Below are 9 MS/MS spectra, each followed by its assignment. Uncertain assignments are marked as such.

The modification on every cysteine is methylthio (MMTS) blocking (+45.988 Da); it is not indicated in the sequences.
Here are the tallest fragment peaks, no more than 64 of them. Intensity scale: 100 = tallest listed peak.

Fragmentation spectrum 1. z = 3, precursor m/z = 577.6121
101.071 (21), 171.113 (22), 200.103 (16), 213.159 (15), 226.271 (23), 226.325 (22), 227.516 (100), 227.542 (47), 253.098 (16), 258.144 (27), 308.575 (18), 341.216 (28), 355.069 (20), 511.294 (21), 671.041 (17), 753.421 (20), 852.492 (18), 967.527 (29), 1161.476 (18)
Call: IGSCTQQDVELHVQK, 90%
Mods: only the fixed ones; Share of listed intensity explained: 32%; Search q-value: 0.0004; Observed mass: 1729.814 Da
Fragment ions:
511.294	y4
753.421	y6
852.492	y7
967.527	y8
171.113	b2
258.144	b3
101.071	immonium Q

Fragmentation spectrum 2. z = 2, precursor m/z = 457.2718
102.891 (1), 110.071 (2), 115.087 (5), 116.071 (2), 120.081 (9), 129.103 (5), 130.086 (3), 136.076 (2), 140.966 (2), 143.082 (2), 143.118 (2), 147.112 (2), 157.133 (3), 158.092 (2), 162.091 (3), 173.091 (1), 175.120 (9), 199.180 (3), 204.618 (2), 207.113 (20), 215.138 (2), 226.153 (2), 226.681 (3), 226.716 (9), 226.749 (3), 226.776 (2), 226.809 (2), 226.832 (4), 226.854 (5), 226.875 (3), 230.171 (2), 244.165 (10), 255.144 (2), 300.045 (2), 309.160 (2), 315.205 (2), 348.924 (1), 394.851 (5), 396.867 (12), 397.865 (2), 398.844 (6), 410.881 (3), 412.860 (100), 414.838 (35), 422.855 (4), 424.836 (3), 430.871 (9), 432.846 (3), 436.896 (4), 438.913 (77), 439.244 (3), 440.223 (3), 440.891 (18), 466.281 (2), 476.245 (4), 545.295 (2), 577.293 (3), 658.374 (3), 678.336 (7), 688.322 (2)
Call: AAILETAPK, 90%
Mods: none; Share of listed intensity explained: 8%; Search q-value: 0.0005; Observed mass: 912.529 Da
Fragment ions:
147.112	y1
244.165	y2
315.205	y3
545.295	y5
658.374	y6
143.082	b2
129.103	y1-H2O
130.086	y1-NH3
226.153	y2-H2O
115.087	a2

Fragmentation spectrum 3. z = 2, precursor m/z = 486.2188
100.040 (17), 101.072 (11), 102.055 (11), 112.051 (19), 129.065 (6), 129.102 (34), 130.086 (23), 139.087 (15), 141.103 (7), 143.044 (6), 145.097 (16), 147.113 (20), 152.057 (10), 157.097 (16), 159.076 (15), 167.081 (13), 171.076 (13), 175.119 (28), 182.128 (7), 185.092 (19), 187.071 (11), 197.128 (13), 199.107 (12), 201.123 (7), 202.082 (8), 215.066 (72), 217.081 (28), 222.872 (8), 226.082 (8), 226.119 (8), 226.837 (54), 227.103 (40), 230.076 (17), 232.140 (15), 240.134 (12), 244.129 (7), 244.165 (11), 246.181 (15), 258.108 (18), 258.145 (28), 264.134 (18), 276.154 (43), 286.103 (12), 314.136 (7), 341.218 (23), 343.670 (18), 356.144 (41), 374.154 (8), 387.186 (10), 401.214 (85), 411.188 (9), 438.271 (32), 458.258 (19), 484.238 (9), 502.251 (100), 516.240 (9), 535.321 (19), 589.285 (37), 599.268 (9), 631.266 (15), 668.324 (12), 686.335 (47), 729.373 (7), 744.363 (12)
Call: [+42.0106]-GDAPSPEEK, 99%
Mods: acetylation on the N-terminus; Share of listed intensity explained: 45%; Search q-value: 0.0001; Observed mass: 970.423 Da
Fragment ions:
147.113	y1
276.154	y2
502.251	y4
589.285	y5
686.335	y6
343.670	y6^2
100.040	b1
215.066	b2
286.103	b3
129.102	y1-H2O
130.086	y1-NH3
258.145	y2-H2O
387.186	y3-H2O
484.238	y4-H2O
668.324	y6-H2O
187.071	a2
258.108	a3
314.136	int. SPE
356.144	int. PEE
411.188	int. PSPE
102.055	immonium E

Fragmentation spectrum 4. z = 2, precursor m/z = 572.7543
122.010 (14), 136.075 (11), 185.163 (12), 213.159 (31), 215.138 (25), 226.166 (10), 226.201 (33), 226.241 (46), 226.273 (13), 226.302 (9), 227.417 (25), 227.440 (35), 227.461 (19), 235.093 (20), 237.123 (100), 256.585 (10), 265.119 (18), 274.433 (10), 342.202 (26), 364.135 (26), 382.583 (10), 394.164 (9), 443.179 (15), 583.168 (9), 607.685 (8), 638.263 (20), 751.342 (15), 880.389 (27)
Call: TYELLNCDK, 90%
Mods: only the fixed ones; Share of listed intensity explained: 33%; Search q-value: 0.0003; Observed mass: 1143.494 Da
Fragment ions:
638.263	y5
751.342	y6
880.389	y7
265.119	b2
394.164	b3
237.123	a2
136.075	immonium Y

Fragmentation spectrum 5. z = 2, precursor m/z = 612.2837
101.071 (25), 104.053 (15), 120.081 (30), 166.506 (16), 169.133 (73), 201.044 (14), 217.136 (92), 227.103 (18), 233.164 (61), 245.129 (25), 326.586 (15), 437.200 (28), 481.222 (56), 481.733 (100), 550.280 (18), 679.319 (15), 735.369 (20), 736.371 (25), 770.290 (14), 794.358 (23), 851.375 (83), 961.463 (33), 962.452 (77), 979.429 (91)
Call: LMQGDEICLR, 99%
Mods: only the fixed ones; Share of listed intensity explained: 49%; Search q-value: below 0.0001; Observed mass: 1222.553 Da
Fragment ions:
437.200	y3
550.280	y4
679.319	y5
794.358	y6
851.375	y7
979.429	y8
245.129	b2
481.222	y8-H2O^2
217.136	a2
101.071	immonium Q
104.053	immonium M

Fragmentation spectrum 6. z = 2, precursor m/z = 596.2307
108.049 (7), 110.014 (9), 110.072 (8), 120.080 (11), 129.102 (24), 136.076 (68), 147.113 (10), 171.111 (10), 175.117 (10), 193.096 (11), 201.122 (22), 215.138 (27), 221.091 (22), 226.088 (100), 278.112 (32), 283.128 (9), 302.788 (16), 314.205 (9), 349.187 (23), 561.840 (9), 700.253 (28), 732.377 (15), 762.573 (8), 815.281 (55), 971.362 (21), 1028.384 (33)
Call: YGGVDGGCFDR, 99%
Mods: only the fixed ones; Share of listed intensity explained: 49%; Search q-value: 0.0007; Observed mass: 1190.447 Da
Fragment ions:
175.117	y1
700.253	y6
815.281	y7
971.362	y9
1028.384	y10
221.091	b2
278.112	b3
193.096	a2
120.080	immonium F
136.076	immonium Y

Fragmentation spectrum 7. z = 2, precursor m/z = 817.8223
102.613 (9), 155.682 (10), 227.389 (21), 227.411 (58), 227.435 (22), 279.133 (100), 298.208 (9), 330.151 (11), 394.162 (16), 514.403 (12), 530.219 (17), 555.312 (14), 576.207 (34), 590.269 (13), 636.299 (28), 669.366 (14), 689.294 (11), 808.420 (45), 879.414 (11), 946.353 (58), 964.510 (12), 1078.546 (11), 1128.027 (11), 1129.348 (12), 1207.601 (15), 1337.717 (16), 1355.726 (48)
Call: [-17.0265]-QYWDIPDGTDCHR, 60%
Observed mass: 1633.630 Da
Fragment ions:
946.353	y8
530.219	y9^2
576.207	b4
689.294	b5

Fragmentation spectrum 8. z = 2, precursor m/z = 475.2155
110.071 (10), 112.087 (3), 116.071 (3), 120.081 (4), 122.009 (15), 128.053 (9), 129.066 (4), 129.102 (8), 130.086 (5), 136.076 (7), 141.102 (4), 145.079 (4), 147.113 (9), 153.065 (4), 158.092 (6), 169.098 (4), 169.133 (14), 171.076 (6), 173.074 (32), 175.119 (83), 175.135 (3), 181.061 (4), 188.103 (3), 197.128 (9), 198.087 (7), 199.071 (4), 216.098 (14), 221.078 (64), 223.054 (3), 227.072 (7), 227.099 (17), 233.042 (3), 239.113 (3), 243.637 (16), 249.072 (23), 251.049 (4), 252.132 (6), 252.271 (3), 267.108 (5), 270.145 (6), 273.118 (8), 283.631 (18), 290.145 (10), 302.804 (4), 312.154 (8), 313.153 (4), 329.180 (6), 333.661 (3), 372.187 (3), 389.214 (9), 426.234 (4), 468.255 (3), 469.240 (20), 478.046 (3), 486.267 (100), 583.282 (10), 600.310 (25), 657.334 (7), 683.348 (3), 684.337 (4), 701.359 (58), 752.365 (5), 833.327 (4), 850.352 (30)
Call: VCTNPVDR, 99%
Mods: only the fixed ones; Share of listed intensity explained: 69%; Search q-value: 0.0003; Observed mass: 948.416 Da
Fragment ions:
175.119	y1
290.145	y2
389.214	y3
486.267	y4
243.637	y4^2
600.310	y5
701.359	y6
850.352	y7
249.072	b2
158.092	y1-NH3
273.118	y2-NH3
372.187	y3-NH3
468.255	y4-H2O
469.240	y4-NH3
583.282	y5-NH3
683.348	y6-H2O
684.337	y6-NH3
833.327	y7-NH3
221.078	a2
169.133	int. PV-CO
188.103	int. TN-CO
197.128	int. PV
198.087	int. TN-H2O
216.098	int. TN
312.154	int. PVD
313.153	int. TNP
112.087	immonium R-NH3

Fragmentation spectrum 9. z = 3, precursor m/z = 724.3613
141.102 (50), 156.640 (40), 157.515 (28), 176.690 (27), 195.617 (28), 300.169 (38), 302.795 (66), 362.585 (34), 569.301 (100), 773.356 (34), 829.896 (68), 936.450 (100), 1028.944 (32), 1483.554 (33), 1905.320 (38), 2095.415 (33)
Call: IWNVIYEENCFKPQTIK, 60%
Observed mass: 2170.062 Da
Fragment ions:
773.356	y12^2
829.896	y13^2
936.450	y15^2
300.169	b2

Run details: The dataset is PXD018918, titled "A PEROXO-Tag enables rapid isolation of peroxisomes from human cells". Sample from Homo sapiens. The study introduces a peroxisome-targeted 3XHA epitope tag (PEROXO-Tag) and an anti-HA immunoprecipitation workflow for rapid isolation of peroxisomes from HEK293T cells, characterised by proteomics. Proteolysis: trypsin. Instrument | Q Exactive HF-X.